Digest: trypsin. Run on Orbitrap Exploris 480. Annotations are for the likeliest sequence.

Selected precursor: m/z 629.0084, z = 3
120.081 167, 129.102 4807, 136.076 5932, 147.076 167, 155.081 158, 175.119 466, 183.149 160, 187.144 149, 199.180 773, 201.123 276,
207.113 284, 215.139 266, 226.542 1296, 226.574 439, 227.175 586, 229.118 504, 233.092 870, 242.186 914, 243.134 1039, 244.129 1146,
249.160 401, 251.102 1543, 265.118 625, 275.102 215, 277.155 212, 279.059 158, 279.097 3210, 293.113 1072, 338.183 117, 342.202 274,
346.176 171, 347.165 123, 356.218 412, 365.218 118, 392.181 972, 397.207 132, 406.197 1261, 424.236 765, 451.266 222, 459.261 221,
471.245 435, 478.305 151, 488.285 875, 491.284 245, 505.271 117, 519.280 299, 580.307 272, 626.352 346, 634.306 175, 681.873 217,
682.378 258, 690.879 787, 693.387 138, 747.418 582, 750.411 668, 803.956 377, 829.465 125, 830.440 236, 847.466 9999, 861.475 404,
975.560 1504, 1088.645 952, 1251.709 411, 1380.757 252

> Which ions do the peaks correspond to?
y1 (175.12), y2 (338.18), y3 (451.27), y4 (580.31), y5 (693.39), y6 (750.41), y7 (847.47), y7²⁺ (424.24), y8 (975.56), y8²⁺ (488.29), y9 (1088.65), y10 (1251.71), y10²⁺ (626.35), y11 (1380.76), y11²⁺ (690.88), y12²⁺ (747.42), y13²⁺ (803.96), y14²⁺ (861.48), b2 (279.10), b3 (392.18), b5 (634.31), y7-NH3 (830.44), y11-H2O²⁺ (681.87), a2 (251.10), int. PG (155.08), int. LL-CO (199.18), int. DL-CO (201.12), int. LE-CO (215.14), int. LL (227.18), int. DL (229.12), int. LK (242.19), int. LE (243.13), int. YL-CO (249.16), int. EY-CO (265.12), int. EY-H2O (275.10), int. YL (277.16), int. EY (293.11), int. DLL (342.20), int. LLE (356.22), int. PGIE (397.21), int. LEY (406.20), int. DLLE (471.25), int. LLEY (519.28), Imm-Y (136.08), y11-H2O²⁺ iso1 (682.38)

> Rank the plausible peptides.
{"YDLLEYLKPGIELYR": 0.99}

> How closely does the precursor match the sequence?
m/z calculated: 629.0084. Resulting error: 0.0 ppm.